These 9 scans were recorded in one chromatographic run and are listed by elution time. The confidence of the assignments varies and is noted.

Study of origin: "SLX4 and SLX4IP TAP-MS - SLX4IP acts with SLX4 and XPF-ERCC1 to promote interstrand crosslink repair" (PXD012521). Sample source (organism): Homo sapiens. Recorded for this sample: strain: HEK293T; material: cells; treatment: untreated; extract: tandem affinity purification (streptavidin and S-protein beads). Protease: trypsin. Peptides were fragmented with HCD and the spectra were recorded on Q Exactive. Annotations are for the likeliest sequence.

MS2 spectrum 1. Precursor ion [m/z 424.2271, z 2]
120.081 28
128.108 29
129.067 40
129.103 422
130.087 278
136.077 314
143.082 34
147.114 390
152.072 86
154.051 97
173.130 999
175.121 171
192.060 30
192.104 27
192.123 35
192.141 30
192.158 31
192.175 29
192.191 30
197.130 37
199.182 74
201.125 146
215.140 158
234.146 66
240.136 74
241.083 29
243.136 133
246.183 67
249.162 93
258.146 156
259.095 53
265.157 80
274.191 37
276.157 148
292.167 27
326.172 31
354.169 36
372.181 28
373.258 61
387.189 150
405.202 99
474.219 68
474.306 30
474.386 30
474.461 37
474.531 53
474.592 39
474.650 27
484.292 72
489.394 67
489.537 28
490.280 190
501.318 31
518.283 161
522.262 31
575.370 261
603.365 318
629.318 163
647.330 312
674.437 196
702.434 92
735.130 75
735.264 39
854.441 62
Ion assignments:
173.13: a2
129.10: y1-H2O
147.11: y1
647.33: y5
130.09: y1-NH3
629.32: y5-H2O
518.28: y4
215.14: LE-CO internal
258.15: y2-H2O
387.19: y3-H2O
276.16: y2
201.13: b2
243.14: LE internal
405.20: y3
259.10: EE internal
354.17: EIE-H2O internal
241.08: EE-H2O internal
372.18: EIE internal
Proposed sequence: SLEIEEK - 0.90
Modifications: none | Formula: C36H62N8O15 | Precursor mass error: +7.3 ppm | Bond coverage: 5 of 6 | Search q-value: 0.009 | Neutral mass: 846.440 Da

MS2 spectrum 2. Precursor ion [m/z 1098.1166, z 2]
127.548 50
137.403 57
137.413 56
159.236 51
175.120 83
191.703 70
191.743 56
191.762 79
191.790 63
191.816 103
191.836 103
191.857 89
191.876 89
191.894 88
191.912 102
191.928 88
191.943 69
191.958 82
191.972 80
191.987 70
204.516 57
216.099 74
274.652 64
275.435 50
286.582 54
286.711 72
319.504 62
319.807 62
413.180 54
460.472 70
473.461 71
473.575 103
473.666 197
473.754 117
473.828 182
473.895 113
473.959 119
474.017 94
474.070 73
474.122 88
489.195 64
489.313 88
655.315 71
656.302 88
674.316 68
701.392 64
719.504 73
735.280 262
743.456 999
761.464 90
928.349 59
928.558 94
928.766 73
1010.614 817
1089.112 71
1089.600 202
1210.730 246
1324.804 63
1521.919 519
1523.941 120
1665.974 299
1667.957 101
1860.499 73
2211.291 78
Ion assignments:
743.46: y6
1010.61: y9
1521.92: y14
1665.97: y16
1210.73: y11
1089.60: precursor-NH3^2+
761.46: y14^2+
656.30: b8-H2O
175.12: y1
216.10: b3
1089.11: precursor-H2O^2+
674.32: b8
413.18: b5-H2O
Proposed sequence: GGTSQVGSPTLLSPAVPSKQKR - 0.90
Modifications: none | Formula: C94H163N29O31 | Precursor mass error: +5.3 ppm | Bond coverage: 7 of 21 | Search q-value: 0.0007 | Protein: Structure-specific endonuclease subunit SLX4 (SLX4, Q8IY92) | Neutral mass: 2194.219 Da

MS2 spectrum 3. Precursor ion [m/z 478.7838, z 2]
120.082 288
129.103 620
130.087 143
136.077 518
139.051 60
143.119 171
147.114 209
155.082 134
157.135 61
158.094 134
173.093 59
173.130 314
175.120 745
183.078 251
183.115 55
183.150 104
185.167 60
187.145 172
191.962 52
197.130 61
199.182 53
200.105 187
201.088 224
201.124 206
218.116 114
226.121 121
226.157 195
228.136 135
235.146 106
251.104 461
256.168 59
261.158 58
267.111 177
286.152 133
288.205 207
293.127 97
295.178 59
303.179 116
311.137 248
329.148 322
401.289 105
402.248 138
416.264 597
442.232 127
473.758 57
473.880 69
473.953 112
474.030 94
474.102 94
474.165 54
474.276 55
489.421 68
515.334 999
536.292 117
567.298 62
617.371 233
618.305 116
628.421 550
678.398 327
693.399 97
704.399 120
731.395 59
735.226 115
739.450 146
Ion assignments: no ion series assigned
Proposed sequence: no reliable match
Neutral mass: 955.553 Da

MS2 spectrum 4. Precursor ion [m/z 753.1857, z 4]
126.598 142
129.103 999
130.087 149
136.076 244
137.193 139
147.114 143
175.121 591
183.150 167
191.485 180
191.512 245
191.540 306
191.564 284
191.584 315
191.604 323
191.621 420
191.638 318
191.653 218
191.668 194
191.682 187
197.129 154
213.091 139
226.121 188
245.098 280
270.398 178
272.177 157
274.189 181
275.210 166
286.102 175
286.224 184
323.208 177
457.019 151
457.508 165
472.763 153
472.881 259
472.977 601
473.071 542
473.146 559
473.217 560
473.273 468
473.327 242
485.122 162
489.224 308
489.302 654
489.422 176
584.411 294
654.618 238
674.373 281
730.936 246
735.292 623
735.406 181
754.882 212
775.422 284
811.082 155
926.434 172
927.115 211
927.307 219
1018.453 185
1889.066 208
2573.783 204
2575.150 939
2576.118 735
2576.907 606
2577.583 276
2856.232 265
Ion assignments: no ion series assigned
Proposed sequence: no confident match
Neutral mass: 3008.714 Da

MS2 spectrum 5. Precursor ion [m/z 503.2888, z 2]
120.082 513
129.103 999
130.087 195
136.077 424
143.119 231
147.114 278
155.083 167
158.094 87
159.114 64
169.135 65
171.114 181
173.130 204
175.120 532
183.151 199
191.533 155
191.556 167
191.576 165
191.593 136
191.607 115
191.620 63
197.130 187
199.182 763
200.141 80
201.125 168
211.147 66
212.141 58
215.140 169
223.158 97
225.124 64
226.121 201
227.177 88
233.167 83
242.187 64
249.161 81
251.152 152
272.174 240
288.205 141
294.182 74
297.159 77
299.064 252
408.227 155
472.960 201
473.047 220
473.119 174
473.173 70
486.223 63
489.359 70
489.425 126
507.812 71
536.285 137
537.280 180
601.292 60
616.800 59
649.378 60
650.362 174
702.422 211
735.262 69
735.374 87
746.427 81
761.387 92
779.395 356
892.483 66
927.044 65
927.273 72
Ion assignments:
129.10: y1-H2O
199.18: a2
120.08: F immonium
779.40: y6
147.11: y1
130.09: y1-NH3
650.36: y5
408.23: y3
761.39: y6-H2O
227.18: b2
294.18: y2
892.48: y7
486.22: EIEN internal
Proposed sequence: LIEIENFK - 0.85 or ILELDQFK - 0.05
Modifications: none | Formula: C47H76N10O14 | Precursor mass error: +8.7 ppm | Bond coverage: 6 of 7 | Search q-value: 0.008 | Protein: Structural maintenance of chromosomes protein 1A (SMC1A, Q14683) | Neutral mass: 1004.563 Da

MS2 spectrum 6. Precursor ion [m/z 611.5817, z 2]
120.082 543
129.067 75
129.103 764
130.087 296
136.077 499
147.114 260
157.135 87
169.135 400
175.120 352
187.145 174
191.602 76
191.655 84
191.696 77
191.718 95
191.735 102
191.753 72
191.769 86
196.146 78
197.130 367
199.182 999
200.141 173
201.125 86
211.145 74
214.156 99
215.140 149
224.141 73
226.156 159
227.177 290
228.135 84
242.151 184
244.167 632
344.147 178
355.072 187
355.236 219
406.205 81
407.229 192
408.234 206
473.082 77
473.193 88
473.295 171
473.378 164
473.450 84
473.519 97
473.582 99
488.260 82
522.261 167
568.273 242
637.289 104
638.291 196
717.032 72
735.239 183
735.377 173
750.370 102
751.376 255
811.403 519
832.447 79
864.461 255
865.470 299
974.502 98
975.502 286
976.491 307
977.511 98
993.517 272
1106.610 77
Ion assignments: no ion series assigned
Proposed sequence: not identified
Neutral mass: 1221.149 Da

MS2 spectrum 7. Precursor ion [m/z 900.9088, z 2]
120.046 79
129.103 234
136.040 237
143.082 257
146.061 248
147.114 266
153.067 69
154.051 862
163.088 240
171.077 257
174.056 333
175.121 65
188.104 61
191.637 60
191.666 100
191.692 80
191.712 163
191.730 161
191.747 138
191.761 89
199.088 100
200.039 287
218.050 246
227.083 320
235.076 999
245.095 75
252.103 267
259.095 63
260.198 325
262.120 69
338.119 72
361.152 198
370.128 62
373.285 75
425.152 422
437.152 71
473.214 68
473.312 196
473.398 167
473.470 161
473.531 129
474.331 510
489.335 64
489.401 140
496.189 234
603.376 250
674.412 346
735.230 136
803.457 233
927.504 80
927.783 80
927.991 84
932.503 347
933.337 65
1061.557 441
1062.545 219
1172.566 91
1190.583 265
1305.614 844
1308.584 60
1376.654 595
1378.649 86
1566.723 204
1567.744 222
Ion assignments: no ion series assigned
Proposed sequence: unassigned
Neutral mass: 1799.803 Da

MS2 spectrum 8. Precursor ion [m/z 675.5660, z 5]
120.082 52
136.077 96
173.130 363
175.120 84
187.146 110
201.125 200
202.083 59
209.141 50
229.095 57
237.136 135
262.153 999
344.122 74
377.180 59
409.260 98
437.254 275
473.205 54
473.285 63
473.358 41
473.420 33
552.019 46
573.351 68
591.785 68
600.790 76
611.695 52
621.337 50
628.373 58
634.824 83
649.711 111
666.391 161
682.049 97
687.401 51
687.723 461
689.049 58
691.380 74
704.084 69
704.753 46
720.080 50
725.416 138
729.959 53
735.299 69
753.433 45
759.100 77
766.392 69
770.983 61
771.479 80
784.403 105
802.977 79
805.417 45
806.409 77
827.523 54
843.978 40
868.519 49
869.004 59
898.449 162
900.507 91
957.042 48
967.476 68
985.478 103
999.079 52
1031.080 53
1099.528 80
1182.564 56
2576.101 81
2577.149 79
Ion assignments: no ion series assigned
Proposed sequence: unidentified
Neutral mass: 3372.794 Da

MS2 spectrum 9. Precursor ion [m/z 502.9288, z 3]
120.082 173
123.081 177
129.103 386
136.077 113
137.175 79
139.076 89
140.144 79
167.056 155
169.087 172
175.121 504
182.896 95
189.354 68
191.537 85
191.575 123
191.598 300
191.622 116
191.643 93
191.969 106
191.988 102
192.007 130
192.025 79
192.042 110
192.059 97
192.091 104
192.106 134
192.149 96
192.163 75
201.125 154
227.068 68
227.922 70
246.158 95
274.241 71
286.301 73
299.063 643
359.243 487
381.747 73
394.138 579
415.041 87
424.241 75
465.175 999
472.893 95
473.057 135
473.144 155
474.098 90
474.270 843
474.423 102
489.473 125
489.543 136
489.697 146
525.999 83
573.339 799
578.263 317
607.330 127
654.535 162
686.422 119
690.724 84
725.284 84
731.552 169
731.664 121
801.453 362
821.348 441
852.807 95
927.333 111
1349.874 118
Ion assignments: no ion series assigned
Proposed sequence: unidentified
Neutral mass: 1505.765 Da